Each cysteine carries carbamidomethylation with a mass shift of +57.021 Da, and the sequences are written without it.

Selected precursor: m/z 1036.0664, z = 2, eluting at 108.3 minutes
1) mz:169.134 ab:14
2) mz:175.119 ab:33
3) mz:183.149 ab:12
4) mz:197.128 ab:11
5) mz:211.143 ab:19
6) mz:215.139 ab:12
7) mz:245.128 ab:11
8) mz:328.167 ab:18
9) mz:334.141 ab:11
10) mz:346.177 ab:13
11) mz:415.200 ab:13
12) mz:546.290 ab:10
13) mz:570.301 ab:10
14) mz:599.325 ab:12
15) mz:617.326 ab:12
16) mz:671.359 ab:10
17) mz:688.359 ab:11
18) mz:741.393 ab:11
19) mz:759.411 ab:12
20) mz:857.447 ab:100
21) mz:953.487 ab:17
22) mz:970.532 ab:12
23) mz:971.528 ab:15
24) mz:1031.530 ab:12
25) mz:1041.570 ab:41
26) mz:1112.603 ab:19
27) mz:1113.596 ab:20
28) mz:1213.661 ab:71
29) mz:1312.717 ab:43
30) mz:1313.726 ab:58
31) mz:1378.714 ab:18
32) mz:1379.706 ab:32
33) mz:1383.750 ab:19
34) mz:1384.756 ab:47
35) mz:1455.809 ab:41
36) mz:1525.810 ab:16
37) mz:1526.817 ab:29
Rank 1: SPFTLAAAVTAALPGAEVTGAR (confidence 0.90)
PTMs: none
Chemical formula: C92H151N25O29
Mass error: +3.5 ppm
Explained intensity: 75%
Bond coverage: 10 of 21
Measured neutral mass: 2070.118 Da
Fragment matches: 175.119 (y(1)); 183.149 (internal-LP-CO); 197.128 (internal-TL-H2O); 211.143 (internal-LP); 215.139 (internal-TL); 245.128 (internal-PF); 328.167 (internal-PFT-H2O); 346.177 (internal-PFT); 415.200 (b(4)-H2O); 546.290 (b(5)); 599.325 (b(6)-H2O); 617.326 (b(6)); 688.359 (b(7)); 741.393 (b(8)-H2O); 759.411 (b(8)); 857.447 (y(9)); 953.487 (y(10)-NH3); 970.532 (y(10)); 971.528 (y(10) iso1); 1041.570 (y(11)); 1112.603 (y(12)); 1213.661 (y(13)); 1312.717 (y(14)); 1313.726 (y(14) iso1); 1383.750 (y(15)); 1525.810 (y(17)); 1526.817 (y(17) iso1)

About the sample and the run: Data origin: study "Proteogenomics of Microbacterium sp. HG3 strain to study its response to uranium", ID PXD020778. Sample: Microbacterium sp. Sample details: strain: HG3. Protein cleavage by trypsin. Instrument: Q Exactive HF.